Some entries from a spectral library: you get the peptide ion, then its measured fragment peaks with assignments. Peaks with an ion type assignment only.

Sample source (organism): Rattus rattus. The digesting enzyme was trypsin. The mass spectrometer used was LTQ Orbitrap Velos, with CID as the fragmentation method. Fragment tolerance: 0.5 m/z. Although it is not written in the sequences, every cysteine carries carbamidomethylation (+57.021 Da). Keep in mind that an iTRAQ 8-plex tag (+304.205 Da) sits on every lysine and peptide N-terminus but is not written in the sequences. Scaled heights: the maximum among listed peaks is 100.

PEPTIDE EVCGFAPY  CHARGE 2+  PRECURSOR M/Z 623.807
279.17 100 y2
350.23 15 y3
351.22 3 y3 13C
434.29 3 b1
533.34 6 b2
534.36 1 b2 13C
693.39 2 b3
714.33 4 y6
715.36 1 y6 13C
750.43 1 b4
897.53 9 b5
898.46 3 b5 13C
968.56 25 b6
969.55 11 b6 13C
Match probability: 0.99

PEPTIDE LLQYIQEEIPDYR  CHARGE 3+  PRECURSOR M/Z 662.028
338.27 24 y2
411.90 9 b4^2
418.36 12 b1
468.50 11 b5^2
516.43 3 y8-18^2
531.40 14 b2
550.27 100 y4
551.25 24 y4 13C
597.06 31 b7^2
718.19 54 b9^2
774.48 2 y6-18
792.58 15 y6
793.50 8 y6 13C
822.56 23 b4
823.59 7 b4 13C
905.71 7 b12^2
921.51 15 y7
922.54 5 y7 13C
935.69 31 b5
936.68 15 b5 13C
1049.60 9 y8
1050.61 4 y8 13C
1063.69 14 b6
1064.77 10 b6 13C
1192.67 3 b7
1321.71 10 b8
1322.71 5 b8 13C
1434.89 3 b9
Match probability: 0.99

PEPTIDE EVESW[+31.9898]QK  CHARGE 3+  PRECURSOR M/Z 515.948
434.21 46 b1
435.12 14 b1 13C
442.93 29 y4^2
451.36 100 y1
452.34 21 y1 13C
475.46 14 b5-18^2
484.37 10 b5^2
533.31 40 b2
534.31 12 b2 13C
548.46 17 b6^2
556.97 8 y6^2
562.32 12 y2-17
579.37 25 y2
580.43 9 y2 13C
662.40 62 b3
663.45 28 b3 13C
749.42 13 b4
750.44 5 b4 13C
884.54 5 y4
967.49 4 b5
996.47 3 y5-17
Match probability: 0.90